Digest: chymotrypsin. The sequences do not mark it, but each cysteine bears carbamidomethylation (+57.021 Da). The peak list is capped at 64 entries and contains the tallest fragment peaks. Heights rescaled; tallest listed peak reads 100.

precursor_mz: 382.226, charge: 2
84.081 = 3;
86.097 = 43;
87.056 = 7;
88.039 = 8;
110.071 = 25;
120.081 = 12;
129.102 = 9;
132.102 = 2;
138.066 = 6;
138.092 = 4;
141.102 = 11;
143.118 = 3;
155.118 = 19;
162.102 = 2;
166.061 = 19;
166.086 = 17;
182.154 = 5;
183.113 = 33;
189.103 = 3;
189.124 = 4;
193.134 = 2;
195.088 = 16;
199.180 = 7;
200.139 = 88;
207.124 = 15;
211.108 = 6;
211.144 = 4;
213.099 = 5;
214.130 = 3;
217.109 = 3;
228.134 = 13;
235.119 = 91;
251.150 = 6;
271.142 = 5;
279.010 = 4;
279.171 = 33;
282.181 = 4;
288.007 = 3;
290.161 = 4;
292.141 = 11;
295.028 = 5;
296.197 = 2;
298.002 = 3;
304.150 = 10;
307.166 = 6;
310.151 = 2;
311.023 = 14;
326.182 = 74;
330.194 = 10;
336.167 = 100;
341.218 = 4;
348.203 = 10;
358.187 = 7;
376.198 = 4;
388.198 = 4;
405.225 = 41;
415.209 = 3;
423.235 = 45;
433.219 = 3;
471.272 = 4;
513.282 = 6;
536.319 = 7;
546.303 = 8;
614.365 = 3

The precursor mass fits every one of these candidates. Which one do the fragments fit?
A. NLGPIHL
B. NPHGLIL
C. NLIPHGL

Candidate C. Matched b and y fragment ions: 3 for A, 1 for B and 7 for C.

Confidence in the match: almost certain
Fragment annotation:
132.102 y1
189.124 y2
326.182 y3
423.235 y4
536.319 y5
228.134 b2
341.218 b3
405.225 y4-H2O
211.108 b2-NH3
87.056 a1
200.139 a2
292.141 internal PHG
348.203 internal IPH
86.097 imm L/I
110.071 imm H